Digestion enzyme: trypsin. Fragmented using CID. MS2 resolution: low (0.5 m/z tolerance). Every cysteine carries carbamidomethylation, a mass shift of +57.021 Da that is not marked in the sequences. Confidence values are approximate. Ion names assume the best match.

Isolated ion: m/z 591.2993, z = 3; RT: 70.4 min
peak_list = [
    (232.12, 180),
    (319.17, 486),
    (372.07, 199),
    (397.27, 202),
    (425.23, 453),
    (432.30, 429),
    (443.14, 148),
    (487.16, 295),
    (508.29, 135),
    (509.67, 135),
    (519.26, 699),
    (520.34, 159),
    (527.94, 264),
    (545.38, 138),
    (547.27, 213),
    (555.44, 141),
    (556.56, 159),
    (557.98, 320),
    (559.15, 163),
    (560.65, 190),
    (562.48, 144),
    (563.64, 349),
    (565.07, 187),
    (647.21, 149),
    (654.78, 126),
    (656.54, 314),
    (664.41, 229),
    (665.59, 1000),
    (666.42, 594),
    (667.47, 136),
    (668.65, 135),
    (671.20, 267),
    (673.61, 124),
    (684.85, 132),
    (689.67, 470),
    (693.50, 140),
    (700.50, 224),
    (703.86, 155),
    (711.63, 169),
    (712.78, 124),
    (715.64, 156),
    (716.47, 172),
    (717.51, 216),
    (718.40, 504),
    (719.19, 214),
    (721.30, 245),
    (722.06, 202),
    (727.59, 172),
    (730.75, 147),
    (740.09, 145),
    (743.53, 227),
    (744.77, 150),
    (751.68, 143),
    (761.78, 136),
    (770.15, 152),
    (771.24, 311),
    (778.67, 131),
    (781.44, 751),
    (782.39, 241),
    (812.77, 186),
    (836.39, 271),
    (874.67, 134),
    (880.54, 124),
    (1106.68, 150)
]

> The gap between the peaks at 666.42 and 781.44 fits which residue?
The distance between the peaks is 115.02, which fits the residue mass of aspartate (D), 115.03.

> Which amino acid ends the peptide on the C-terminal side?
That is arginine (R).

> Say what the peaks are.
y2 +GR: 232.12
y3 +S: 319.17
y4 +L: 432.30
y5 +S: 519.26
y6 +F: 666.42
y7 +D: 781.44
y8 +V: 880.54
y10++ +SS: 527.94
y11++ +A: 563.64
y13++ +FG: 665.59
y15++ +II: 778.67
b7: 718.40
b11: 1106.68
b14++ +FSL: 727.59
b15++ +S: 771.24
y13-H2O++: 656.54
b4-H2O: 425.23
y5 isotope: 520.34
y6 isotope: 667.47
y7 isotope: 782.39

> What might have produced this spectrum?
ESIIFGASSVDFSLSGR
Conf.: 0.99
Alternatives: none

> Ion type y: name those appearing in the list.
y2, y3, y4, y5, y6, y7, y8, y10, y11, y13 and y15.